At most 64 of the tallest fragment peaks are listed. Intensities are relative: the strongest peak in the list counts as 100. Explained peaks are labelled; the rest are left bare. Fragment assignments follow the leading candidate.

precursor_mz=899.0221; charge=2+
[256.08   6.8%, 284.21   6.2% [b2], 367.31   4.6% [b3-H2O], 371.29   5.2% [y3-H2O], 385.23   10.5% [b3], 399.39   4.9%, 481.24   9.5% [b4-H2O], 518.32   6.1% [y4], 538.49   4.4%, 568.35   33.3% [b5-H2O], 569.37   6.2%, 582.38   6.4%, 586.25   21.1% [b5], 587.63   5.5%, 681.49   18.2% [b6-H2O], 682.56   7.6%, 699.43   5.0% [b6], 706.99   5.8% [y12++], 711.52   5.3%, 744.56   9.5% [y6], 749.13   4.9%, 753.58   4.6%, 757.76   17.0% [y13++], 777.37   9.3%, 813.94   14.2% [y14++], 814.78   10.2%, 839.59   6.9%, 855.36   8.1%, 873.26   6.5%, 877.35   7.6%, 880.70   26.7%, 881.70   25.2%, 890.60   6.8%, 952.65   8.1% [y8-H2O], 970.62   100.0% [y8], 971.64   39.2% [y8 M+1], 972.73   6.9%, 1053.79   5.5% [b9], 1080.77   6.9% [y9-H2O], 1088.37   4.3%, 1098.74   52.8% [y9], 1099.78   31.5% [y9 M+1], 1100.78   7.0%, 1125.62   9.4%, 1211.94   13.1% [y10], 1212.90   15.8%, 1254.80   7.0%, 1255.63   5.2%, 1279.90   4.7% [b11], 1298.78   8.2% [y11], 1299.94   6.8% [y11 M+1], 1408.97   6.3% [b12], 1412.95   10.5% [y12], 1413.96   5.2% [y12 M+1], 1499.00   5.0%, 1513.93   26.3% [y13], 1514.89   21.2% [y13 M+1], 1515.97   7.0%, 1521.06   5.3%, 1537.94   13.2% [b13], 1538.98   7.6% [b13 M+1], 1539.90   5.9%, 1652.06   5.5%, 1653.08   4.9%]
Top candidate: (+57.02)-IITNSIKPELLEELK
Confidence: highly likely
Modified residues: carbamidomethylation on the N-terminus
Formula: C81H141N19O26
Monoisotopic mass: 1796.0295 Da
Precursor error: +0.1 ppm
Matched intensity: 68%
Bonds covered: 11 of 14
Observed mass: 1796.030 Da
Stretches of unproven order: P8-E9, L14-K15

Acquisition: Sample: Populus tremula x Populus alba. Sample conditions: strain: INRA 717-1B4; material: leaf; extract: chitin bead affinity pull-down, SDS-PAGE gel slice in-gel tryptic digest. Proteins were proteolysed with trypsin. The instrument in this experiment was LTQ Orbitrap Velos. Low-resolution MS/MS; allow 0.5 m/z on fragment masses.